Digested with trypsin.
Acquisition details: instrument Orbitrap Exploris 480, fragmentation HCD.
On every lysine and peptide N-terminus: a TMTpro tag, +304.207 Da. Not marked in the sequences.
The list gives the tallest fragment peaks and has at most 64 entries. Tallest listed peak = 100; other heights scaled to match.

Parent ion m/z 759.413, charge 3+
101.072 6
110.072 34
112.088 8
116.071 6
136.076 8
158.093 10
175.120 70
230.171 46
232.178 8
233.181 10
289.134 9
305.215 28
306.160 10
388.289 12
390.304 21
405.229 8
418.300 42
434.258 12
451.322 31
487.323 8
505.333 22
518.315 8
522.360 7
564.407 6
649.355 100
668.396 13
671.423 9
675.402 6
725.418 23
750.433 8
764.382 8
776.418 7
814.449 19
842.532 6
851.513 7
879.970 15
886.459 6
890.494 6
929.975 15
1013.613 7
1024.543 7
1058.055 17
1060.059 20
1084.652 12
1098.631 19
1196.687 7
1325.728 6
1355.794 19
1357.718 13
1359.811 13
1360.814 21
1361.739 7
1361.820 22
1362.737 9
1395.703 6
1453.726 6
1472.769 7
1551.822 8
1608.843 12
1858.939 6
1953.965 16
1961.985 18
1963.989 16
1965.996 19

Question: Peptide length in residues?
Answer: 14 residues in total.

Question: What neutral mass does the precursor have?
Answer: By the relation M = (m/z − 1.00728) × 3, M is 2275.217 Da.

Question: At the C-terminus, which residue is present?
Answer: Residue: arginine (R).

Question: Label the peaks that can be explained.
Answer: 175.12 y1 +R; 306.16 y2 +M; 405.23 y3 +V; 518.32 y4 +I; 649.36 y5 +M; 764.38 y6 +D; 1196.69 y7 +K; 1325.73 y8 +E; 1551.82 y10 +PE; 776.42 y10++; 1608.84 y11 +G; 886.46 y12++ +Y; 1858.94 y13 +S; 929.98 y13++; 418.30 b1 +L; 505.33 b2 +S; 668.40 b3 +Y; 725.42 b4 +G; 814.45 b9++; 879.97 b10++ +M; 158.09 y1-NH3; 289.13 y2-NH3; 487.32 b2-H2O; 390.30 a1; 112.09 imm. R-NH3; 136.08 imm. Y; 305.22 cleaved tag

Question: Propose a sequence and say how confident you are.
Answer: LSYGPEEKDMIVMR (probable, 90%)

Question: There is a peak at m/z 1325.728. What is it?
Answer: The ion y8 gives the peak at m/z 1325.728; it corresponds to the last 8 residues (EKDMIVMR), charge 1+.

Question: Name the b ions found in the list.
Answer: b1, b2, b3, b4, b9 and b10.